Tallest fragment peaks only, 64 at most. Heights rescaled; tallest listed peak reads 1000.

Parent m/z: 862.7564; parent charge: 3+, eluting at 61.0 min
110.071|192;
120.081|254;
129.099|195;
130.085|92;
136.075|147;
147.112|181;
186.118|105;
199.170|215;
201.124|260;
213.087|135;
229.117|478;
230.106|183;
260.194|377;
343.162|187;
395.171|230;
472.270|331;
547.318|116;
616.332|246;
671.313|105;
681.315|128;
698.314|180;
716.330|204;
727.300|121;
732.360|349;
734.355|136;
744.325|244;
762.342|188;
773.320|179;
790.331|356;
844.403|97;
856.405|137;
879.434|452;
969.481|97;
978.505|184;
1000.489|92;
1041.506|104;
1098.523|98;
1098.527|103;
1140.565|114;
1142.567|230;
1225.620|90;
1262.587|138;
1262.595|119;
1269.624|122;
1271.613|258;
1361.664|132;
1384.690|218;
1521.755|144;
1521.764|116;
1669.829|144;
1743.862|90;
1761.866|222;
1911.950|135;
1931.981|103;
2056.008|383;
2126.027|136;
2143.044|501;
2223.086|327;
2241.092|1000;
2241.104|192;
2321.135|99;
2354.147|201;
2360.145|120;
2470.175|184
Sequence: none found
Precursor neutral mass: 2585.247 Da

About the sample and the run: The digestion used trypsin.